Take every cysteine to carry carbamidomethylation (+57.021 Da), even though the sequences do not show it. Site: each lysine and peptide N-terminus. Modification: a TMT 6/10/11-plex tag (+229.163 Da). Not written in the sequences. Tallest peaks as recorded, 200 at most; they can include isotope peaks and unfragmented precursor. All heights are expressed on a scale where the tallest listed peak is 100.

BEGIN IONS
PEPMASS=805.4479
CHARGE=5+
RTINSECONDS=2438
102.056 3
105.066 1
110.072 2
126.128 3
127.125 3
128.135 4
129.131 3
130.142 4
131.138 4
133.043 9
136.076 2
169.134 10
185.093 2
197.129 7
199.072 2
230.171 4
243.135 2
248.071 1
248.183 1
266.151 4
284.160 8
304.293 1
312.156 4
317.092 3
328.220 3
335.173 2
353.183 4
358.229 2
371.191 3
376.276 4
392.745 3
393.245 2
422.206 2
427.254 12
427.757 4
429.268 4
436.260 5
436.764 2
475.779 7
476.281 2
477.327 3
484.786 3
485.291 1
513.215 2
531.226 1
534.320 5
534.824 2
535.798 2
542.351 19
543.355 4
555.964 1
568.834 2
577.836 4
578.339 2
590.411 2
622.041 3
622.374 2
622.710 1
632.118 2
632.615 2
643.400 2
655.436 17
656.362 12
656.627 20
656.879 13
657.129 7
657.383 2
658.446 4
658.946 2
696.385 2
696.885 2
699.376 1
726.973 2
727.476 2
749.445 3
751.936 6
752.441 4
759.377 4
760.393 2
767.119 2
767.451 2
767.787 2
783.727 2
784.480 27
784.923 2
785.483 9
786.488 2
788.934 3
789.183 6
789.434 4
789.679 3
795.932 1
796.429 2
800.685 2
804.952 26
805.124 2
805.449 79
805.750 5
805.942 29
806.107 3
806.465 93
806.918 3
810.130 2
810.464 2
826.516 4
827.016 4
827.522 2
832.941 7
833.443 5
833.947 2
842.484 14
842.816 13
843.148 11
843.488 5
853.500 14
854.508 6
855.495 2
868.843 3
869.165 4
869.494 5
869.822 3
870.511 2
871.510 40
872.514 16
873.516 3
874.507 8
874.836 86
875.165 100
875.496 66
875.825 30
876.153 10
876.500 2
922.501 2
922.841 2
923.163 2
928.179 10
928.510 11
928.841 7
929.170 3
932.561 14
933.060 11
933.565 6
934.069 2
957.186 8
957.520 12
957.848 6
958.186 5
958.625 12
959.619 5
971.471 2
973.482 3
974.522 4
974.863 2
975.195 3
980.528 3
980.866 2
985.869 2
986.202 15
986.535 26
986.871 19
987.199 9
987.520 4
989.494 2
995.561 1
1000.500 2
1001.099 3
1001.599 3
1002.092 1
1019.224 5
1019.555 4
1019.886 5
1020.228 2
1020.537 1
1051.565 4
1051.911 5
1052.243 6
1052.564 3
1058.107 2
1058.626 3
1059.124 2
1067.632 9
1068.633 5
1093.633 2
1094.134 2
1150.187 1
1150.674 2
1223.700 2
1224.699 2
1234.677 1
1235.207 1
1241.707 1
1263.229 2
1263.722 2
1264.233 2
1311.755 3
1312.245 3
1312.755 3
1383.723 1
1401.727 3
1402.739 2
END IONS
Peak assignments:
376.276 → y1 +K
477.327 → y2 +T
590.411 → y3 +L
958.625 → y7
658.446 → y8 2+ +K
726.973 → y9 2+ +H
826.516 → y11 2+ +AQ
932.561 → y13 2+ +PD
622.041 → y13 3+
1001.099 → y14 2+ +H
1058.107 → y15 2+ +N
1093.633 → y16 2+ +A
1150.187 → y17 2+ +L
767.119 → y17 3+
810.130 → y18 3+ +E
1263.229 → y19 2+ +P
842.484 → y19 3+
1311.755 → y20 2+ +P
874.836 → y20 3+
928.179 → y21 3+ +C
957.186 → y22 3+ +S
986.202 → y23 3+ +S
1019.224 → y24 3+ +V
1051.565 → y25 3+ +P
358.229 → b1 +Q
429.268 → b2 +A
542.351 → b3 +I
655.436 → b4 +L
784.480 → b5 +E
871.510 → b6 +S
1067.632 → b8 +PV
1241.707 → b10 +SS
1401.727 → b11 +C
853.500 → b6-H2O
1223.700 → b10-H2O
1383.723 → b11-H2O
805.449 → p 5+
169.134 → internal PV-CO
185.093 → internal SP
197.129 → internal PV
243.135 → internal LE
248.071 → internal SC
266.151 → internal SPV-H2O
284.160 → internal SPV
371.191 → internal SPVS
427.254 → internal AILE
531.226 → internal PVSSC
102.056 → immonium E
110.072 → immonium H
133.043 → immonium C(cam)
230.171 → intact tag
126.128 → reporter
127.125 → reporter
128.135 → reporter
129.131 → reporter
130.142 → reporter
131.138 → reporter
543.355 → b3 13C
622.374 → y13 3+ 13C
622.710 → y13 3+ 13C2
658.946 → y8 2+ 13C
727.476 → y9 2+ 13C
767.451 → y17 3+ 13C
767.787 → y17 3+ 13C2
785.483 → b5 13C
786.488 → b5 13C2
810.464 → y18 3+ 13C
827.016 → y11 2+ 13C
827.522 → y11 2+ 13C2
842.816 → y19 3+ 13C
843.148 → y19 3+ 13C2
843.488 → y19 3+ 13C3
854.508 → b6-H2O 13C
872.514 → b6 13C
873.516 → b6 13C2
875.165 → y20 3+ 13C
875.496 → y20 3+ 13C2
875.825 → y20 3+ 13C3
928.510 → y21 3+ 13C
928.841 → y21 3+ 13C2
929.170 → y21 3+ 13C3
933.060 → y13 2+ 13C
933.565 → y13 2+ 13C2
934.069 → y13 2+ 13C3
957.520 → y22 3+ 13C
957.848 → y22 3+ 13C2
958.186 → y22 3+ 13C3
986.535 → y23 3+ 13C
986.871 → y23 3+ 13C2
987.199 → y23 3+ 13C3
1001.599 → y14 2+ 13C
1002.092 → y14 2+ 13C2
1019.555 → y24 3+ 13C
1019.886 → y24 3+ 13C2
1020.228 → y24 3+ 13C3
1068.633 → b8 13C
1094.134 → y16 2+ 13C
1224.699 → b10-H2O 13C
1263.722 → y19 2+ 13C
1264.233 → y19 2+ 13C2
1402.739 → b11 13C
ID: QAILESPVSSCPPELANHPDAQHKPGTILTK (99%)
Precursor mass error: +4.1 ppm
Intensity explained: 67%
Bonds covered: 25 of 30
Species: Rattus norvegicus
Stretches of unproven order: P19-D20, A21-Q22, P25-I28

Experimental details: The sample is from Rattus norvegicus. Conditions of this sample: material: adenohypophysis; multiplexed conditions: negative control and GnRH (gonadorelin) treated. The sample was digested using trypsin. Fragmentation was carried out by HCD, with Q Exactive HF as the instrument.